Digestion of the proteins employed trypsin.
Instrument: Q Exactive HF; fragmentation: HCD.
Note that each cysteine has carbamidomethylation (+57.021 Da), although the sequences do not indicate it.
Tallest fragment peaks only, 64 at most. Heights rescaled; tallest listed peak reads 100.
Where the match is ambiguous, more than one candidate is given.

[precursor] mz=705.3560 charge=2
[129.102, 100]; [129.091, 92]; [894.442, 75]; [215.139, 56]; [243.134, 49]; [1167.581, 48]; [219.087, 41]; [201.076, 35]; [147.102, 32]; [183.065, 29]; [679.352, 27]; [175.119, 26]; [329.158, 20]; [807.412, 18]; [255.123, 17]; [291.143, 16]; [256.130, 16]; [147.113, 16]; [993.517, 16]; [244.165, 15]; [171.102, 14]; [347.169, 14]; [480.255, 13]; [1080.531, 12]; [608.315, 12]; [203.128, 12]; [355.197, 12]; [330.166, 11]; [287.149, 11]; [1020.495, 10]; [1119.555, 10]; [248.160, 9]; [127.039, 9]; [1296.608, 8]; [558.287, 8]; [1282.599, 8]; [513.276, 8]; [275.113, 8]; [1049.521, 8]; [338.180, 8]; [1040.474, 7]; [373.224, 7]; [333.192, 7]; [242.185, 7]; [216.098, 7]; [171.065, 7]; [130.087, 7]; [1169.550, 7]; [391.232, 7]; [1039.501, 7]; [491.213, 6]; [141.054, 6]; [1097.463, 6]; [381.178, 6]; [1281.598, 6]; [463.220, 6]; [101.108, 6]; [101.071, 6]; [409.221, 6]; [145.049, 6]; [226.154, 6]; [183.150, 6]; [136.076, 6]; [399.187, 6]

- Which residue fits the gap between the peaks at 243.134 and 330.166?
  The gap is 87.032, which matches serine (S), residue mass 87.032.

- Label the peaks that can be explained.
  101.07 is imm(Q) | 136.08 is imm(Y) | 175.12 is y1 | 215.14 is a2 | 243.13 is b2 | 330.17 is b3 | 338.18 is y2 | 399.19 is b4-H2O | 409.22 is y3 | 480.26 is y4 | 608.32 is y5 | 679.35 is y6 | 807.41 is y7 | 894.44 is y8 | 993.52 is y9 | 1080.53 is y10 | 1167.58 is y11 | 1296.61 is y12

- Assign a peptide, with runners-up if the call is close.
  IESSVSQAQAAYR
P(correct): 0.99
Competing matches: none